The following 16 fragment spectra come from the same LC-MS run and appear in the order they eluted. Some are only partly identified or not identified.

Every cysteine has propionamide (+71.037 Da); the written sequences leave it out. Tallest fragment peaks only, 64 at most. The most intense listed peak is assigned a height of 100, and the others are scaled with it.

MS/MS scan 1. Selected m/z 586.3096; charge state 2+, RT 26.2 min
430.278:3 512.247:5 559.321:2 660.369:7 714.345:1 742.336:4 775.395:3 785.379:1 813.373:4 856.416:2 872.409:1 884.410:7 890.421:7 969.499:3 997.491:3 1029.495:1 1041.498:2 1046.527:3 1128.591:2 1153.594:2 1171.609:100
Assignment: unknown

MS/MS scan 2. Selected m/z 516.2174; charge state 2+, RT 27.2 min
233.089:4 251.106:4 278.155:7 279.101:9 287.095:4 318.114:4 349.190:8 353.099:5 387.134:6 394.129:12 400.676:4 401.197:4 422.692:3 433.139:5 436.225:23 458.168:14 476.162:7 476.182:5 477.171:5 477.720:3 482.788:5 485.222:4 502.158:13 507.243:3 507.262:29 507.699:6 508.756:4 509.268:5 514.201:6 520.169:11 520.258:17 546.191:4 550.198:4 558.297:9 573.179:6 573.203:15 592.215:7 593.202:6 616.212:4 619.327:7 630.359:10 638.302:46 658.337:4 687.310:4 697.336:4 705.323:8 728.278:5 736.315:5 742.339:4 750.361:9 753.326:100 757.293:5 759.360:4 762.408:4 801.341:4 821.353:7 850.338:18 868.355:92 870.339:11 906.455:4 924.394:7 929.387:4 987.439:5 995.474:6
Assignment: YDDMASAMK, high
Modifications: none | Monoisotopic mass: 1030.4100 Da | Cleavages seen: 7 of 8 | Protein's organism: Homo sapiens | Residues the ladder does not order: M8-K9
Interpreted peaks:
233.089 4 unassigned
251.106 4 a2
278.155 7 y2
279.101 9 b2
287.095 4 unassigned
318.114 4 int. DMA
349.190 8 y3
353.099 5 unassigned
387.134 6 unassigned
394.129 12 b3
400.676 4 unassigned
401.197 4 unassigned
422.692 3 unassigned
433.139 5 int. DDMA
436.225 23 y4
458.168 14 unassigned
476.162 7 unassigned
476.182 5 unassigned
477.171 5 unassigned
477.720 3 unassigned
482.788 5 unassigned
485.222 4 unassigned
502.158 13 unassigned
507.243 3 unassigned
507.262 29 y5
507.699 6 prec-NH3++
508.756 4 unassigned
509.268 5 unassigned
514.201 6 unassigned
520.169 11 unassigned
520.258 17 unassigned
546.191 4 unassigned
550.198 4 unassigned
558.297 9 unassigned
573.179 6 unassigned
573.203 15 unassigned
592.215 7 unassigned
593.202 6 unassigned
616.212 4 unassigned
619.327 7 unassigned
630.359 10 unassigned
638.302 46 y6
658.337 4 unassigned
687.310 4 unassigned
697.336 4 unassigned
705.323 8 unassigned
728.278 5 unassigned
736.315 5 unassigned
742.339 4 unassigned
750.361 9 unassigned
753.326 100 y7
757.293 5 unassigned
759.360 4 unassigned
762.408 4 unassigned
801.341 4 unassigned
821.353 7 unassigned
850.338 18 y8-H2O
868.355 92 y8
870.339 11 unassigned
906.455 4 unassigned
924.394 7 unassigned
929.387 4 unassigned
987.439 5 unassigned
995.474 6 unassigned

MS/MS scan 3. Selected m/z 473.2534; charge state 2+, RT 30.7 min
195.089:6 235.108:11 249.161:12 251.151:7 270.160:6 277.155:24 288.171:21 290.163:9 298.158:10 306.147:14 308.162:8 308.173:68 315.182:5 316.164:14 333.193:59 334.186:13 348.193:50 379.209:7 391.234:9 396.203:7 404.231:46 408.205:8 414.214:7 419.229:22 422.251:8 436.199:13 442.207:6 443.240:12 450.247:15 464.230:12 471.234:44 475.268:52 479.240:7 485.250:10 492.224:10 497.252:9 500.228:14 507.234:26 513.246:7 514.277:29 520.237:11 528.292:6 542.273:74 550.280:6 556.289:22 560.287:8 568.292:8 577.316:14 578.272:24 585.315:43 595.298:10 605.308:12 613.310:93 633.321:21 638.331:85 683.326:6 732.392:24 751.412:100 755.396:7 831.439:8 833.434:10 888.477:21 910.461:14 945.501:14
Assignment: not identified

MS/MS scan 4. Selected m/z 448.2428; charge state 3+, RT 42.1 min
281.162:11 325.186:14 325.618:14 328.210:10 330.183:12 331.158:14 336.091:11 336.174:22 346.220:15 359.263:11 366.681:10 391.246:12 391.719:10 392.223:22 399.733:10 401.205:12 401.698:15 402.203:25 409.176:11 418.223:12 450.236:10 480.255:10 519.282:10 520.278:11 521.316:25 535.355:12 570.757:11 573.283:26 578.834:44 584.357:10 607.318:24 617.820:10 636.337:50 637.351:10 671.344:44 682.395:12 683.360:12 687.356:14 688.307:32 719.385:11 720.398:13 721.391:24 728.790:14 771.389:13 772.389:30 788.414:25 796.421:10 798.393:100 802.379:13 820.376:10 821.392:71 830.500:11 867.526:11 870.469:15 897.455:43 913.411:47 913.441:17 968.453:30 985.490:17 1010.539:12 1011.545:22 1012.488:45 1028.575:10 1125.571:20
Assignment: unidentified

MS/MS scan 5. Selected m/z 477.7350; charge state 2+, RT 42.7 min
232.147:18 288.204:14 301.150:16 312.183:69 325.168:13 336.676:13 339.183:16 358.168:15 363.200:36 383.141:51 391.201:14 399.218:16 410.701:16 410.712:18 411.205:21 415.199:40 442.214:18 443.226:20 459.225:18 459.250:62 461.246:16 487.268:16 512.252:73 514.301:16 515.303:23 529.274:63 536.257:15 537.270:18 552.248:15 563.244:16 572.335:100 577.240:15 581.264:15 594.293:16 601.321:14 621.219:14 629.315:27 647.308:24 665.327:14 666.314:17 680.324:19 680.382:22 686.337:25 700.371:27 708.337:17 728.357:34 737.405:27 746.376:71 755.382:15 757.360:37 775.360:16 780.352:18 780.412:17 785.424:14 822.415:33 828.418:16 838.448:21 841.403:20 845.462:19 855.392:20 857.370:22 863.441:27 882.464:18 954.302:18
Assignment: [Gln->pyro-Glu]-QPCLFHR, medium
Interpreted peaks:
232.147 18 unassigned
288.204 14 unassigned
301.150 16 unassigned
312.183 69 y2
325.168 13 unassigned
336.676 13 unassigned
339.183 16 unassigned
358.168 15 unassigned
363.200 36 unassigned
383.141 51 b3
391.201 14 unassigned
399.218 16 unassigned
410.701 16 unassigned
410.712 18 unassigned
411.205 21 unassigned
415.199 40 unassigned
442.214 18 unassigned
443.226 20 unassigned
459.225 18 unassigned
459.250 62 y3
461.246 16 unassigned
487.268 16 unassigned
512.252 73 unassigned
514.301 16 unassigned
515.303 23 unassigned
529.274 63 unassigned
536.257 15 unassigned
537.270 18 unassigned
552.248 15 unassigned
563.244 16 unassigned
572.335 100 y4
577.240 15 unassigned
581.264 15 unassigned
594.293 16 unassigned
601.321 14 unassigned
621.219 14 unassigned
629.315 27 unassigned
647.308 24 unassigned
665.327 14 unassigned
666.314 17 unassigned
680.324 19 unassigned
680.382 22 unassigned
686.337 25 unassigned
700.371 27 unassigned
708.337 17 unassigned
728.357 34 unassigned
737.405 27 unassigned
746.376 71 y5
755.382 15 unassigned
757.360 37 unassigned
775.360 16 unassigned
780.352 18 b6
780.412 17 unassigned
785.424 14 unassigned
822.415 33 unassigned
828.418 16 unassigned
838.448 21 unassigned
841.403 20 unassigned
845.462 19 unassigned
855.392 20 unassigned
857.370 22 unassigned
863.441 27 unassigned
882.464 18 unassigned
954.302 18 unassigned

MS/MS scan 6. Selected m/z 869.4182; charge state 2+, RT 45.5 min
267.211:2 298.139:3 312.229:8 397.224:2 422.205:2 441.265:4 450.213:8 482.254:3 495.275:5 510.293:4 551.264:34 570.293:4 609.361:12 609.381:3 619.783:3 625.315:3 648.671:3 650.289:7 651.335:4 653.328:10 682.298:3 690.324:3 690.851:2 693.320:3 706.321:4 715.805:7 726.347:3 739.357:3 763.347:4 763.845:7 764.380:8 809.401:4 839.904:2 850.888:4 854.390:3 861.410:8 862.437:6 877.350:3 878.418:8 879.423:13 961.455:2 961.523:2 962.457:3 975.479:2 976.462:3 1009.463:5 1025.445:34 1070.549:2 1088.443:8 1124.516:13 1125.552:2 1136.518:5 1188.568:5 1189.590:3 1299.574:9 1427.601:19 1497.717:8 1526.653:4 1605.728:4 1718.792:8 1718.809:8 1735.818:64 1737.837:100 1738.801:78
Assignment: none found

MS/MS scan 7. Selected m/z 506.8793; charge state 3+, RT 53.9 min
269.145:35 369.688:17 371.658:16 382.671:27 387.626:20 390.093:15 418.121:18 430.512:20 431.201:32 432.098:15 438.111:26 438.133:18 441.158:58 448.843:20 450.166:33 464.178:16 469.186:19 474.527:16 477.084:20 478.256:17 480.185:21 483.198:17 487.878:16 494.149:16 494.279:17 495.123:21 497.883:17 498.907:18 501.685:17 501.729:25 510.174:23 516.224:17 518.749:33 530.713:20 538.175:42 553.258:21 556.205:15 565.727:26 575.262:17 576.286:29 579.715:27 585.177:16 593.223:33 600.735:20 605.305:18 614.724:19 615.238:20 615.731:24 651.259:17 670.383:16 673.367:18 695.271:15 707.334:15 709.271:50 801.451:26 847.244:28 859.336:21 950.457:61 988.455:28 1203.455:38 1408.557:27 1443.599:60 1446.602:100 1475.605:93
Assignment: unknown

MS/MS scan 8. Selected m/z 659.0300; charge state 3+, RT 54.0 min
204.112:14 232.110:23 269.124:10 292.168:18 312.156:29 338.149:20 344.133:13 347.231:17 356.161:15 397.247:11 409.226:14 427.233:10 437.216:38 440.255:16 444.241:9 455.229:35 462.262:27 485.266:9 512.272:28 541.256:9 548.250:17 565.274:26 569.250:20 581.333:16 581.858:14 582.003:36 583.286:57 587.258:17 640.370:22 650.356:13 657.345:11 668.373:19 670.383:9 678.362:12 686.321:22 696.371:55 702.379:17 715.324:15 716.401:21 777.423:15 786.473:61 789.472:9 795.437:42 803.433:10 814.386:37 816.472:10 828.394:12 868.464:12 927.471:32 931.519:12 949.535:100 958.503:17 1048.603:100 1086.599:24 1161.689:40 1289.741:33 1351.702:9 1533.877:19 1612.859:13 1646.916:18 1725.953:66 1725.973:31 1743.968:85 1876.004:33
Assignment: unidentified

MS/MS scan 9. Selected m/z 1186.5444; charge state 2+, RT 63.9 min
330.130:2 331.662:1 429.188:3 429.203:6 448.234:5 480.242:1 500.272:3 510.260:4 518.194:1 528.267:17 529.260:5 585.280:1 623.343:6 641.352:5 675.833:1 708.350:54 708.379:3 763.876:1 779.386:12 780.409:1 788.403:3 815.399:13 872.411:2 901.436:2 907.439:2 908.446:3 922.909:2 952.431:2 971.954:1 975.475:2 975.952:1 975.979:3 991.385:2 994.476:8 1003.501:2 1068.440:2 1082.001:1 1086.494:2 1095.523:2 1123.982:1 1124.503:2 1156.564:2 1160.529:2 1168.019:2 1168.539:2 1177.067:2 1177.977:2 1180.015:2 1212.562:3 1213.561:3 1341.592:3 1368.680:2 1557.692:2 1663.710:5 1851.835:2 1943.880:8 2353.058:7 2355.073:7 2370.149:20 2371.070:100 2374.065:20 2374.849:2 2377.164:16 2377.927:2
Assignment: unassigned
Some peaks fit a peptide that may have been co-isolated: EAEVVLCGGTESMSQAPYCVR/2 at m/z 1186.04, with 330.130 (b3), 448.234 (y3), 528.267 (b5), 641.352 (b6), 708.350 (y5), 779.386 (y6), 815.399 (b7), 907.439 (y7), 994.476 (y8), 1341.592 (y11)

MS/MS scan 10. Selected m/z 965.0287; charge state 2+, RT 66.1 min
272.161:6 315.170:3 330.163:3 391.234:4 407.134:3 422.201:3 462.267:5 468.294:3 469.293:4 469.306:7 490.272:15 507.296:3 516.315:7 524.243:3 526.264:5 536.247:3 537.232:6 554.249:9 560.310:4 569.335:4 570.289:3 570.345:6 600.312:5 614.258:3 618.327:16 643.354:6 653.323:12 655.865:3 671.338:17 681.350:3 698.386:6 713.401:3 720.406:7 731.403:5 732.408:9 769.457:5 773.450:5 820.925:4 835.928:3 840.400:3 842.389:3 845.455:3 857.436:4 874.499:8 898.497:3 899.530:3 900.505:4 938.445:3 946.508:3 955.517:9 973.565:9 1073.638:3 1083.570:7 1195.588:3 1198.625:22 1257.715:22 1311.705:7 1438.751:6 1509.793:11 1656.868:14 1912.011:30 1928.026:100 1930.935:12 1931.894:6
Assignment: no confident match

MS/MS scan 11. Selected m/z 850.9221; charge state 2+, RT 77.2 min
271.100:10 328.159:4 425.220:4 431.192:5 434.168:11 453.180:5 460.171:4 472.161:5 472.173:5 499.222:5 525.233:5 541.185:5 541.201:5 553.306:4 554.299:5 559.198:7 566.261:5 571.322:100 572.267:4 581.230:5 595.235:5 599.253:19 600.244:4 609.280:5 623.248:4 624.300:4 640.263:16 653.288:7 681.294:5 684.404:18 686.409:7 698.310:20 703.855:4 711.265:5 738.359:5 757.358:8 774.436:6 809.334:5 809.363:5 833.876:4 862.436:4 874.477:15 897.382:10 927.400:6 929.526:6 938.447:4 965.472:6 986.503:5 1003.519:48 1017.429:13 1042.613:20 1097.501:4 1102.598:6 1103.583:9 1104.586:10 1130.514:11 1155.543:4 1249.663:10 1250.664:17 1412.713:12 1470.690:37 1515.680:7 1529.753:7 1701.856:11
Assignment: no confident match

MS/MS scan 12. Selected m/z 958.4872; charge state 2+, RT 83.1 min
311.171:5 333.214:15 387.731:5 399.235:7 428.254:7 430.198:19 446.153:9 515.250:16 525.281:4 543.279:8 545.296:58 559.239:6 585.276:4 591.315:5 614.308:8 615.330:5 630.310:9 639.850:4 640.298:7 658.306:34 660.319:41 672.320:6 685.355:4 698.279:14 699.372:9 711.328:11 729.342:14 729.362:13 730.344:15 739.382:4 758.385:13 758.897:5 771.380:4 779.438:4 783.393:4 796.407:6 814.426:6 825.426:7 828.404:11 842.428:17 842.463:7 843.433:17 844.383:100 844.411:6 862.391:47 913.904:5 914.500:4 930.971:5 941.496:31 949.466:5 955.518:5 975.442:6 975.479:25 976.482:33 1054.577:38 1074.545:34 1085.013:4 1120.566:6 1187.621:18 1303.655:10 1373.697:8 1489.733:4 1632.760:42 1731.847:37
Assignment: no reliable match

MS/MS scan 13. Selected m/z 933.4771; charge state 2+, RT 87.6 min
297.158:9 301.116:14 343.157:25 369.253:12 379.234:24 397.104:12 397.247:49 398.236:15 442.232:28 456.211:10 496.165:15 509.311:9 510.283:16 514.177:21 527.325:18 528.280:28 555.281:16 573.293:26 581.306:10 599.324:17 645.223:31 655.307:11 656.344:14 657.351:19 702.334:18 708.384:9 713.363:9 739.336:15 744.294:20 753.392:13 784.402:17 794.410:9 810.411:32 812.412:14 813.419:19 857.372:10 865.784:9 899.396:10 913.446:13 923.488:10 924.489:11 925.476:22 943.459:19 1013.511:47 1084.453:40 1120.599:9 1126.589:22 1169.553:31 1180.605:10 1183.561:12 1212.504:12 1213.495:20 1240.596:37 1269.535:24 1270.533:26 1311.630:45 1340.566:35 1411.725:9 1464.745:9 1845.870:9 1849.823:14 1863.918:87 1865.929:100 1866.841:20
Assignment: unidentified

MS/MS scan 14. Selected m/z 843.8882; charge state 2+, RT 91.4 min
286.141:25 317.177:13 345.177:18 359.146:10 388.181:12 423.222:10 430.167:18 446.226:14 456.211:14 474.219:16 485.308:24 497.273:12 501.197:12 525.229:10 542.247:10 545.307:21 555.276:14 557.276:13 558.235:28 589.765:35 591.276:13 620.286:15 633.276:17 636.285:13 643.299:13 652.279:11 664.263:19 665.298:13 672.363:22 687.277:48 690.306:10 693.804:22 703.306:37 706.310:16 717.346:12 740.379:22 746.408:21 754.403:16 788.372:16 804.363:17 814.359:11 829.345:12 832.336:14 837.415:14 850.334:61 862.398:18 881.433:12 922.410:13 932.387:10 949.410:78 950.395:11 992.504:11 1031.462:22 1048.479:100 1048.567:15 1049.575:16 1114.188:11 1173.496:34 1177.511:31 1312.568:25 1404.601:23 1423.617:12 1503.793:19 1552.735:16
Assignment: unassigned

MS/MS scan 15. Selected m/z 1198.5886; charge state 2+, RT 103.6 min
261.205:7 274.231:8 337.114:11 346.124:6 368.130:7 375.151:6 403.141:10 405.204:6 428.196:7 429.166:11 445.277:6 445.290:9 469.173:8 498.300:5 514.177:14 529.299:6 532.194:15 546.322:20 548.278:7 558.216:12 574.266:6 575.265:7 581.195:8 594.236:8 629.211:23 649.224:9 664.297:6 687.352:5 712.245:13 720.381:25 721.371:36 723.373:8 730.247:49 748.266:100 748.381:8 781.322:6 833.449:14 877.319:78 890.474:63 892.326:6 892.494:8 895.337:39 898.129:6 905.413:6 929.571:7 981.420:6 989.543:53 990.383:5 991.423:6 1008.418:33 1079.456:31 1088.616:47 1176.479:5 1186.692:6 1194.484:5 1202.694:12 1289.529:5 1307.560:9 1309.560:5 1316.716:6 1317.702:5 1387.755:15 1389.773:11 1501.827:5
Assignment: unassigned

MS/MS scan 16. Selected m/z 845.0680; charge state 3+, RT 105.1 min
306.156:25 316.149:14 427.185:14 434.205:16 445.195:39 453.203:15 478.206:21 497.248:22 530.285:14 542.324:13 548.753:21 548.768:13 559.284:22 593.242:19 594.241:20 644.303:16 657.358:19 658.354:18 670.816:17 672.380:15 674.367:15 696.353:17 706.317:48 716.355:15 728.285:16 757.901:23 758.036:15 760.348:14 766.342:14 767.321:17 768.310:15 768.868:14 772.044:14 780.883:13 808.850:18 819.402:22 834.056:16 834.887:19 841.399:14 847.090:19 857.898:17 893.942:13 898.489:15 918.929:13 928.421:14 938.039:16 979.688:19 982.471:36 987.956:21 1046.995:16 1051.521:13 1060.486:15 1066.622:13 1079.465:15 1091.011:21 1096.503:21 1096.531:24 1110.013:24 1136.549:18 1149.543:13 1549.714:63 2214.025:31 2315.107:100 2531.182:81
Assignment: no confident match

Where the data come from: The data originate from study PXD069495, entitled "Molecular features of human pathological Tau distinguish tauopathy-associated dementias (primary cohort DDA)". Source organism: Homo sapiens. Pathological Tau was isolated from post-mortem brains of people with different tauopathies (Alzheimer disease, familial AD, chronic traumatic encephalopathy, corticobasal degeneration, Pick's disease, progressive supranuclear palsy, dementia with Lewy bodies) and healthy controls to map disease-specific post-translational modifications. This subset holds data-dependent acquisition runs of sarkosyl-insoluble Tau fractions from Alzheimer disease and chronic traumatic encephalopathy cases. Sample details: material: cerebral cortex; clinical group: Alzheimer disease; extract: sarkosyl-insoluble fraction. The proteins were cleaved with trypsin. Instrument: timsTOF Pro.